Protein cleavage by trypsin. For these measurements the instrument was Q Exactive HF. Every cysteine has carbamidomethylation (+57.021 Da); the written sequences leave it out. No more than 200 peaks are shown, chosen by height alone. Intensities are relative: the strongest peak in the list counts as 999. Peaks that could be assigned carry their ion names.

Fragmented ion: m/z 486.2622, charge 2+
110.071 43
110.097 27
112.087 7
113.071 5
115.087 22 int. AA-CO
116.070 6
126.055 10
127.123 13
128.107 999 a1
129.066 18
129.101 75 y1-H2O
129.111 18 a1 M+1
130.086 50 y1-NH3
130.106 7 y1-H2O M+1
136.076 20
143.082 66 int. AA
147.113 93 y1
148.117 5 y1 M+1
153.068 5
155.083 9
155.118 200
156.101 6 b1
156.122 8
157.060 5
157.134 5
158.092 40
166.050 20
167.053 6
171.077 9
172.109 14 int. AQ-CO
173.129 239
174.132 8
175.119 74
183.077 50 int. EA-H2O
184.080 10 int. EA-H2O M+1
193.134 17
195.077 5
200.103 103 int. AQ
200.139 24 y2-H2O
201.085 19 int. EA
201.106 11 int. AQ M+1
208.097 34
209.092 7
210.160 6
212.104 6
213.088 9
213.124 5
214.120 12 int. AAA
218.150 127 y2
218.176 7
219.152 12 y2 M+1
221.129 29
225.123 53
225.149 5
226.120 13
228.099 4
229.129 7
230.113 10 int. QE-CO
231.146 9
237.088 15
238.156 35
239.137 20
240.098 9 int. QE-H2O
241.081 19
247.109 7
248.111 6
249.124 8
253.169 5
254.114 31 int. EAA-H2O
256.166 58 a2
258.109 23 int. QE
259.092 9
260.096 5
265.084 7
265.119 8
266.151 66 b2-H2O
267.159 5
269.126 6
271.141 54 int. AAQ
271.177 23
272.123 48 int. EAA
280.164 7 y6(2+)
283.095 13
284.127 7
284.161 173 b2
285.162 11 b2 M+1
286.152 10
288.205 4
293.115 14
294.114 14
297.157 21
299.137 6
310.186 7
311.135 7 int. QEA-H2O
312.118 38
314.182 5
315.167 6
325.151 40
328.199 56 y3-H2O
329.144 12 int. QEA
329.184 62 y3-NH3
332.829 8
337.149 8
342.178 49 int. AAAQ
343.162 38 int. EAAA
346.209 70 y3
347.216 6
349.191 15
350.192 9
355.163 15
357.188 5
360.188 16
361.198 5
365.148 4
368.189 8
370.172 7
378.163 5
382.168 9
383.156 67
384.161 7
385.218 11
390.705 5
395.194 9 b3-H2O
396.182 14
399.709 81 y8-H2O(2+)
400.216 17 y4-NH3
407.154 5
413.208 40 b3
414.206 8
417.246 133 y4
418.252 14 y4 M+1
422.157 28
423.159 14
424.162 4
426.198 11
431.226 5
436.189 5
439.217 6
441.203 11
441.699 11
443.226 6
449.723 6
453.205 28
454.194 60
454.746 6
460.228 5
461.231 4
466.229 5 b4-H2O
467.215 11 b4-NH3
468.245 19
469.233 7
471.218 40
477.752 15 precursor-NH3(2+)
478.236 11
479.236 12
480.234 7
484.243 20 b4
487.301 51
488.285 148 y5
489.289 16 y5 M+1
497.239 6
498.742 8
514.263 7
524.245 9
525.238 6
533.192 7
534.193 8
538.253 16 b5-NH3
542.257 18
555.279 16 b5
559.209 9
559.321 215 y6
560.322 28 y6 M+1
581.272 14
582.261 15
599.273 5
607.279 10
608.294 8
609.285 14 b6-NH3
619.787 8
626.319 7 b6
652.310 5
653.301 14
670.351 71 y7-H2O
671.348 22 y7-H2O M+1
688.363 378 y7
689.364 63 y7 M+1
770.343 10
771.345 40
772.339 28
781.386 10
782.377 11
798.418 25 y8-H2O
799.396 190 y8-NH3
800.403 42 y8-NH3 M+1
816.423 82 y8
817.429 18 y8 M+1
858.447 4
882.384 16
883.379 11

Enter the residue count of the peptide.
9 residues long.

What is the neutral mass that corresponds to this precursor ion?
970.510 Da, from (m/z − 1.00728) × 2.

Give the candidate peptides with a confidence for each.
(ac)-LQEAAAQAK, probability 85%

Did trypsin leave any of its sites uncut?
No site was missed.

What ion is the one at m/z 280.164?
The signal at m/z 280.164 is annotated y6(2+): the last 6 residues (AAAQAK), charge 2+.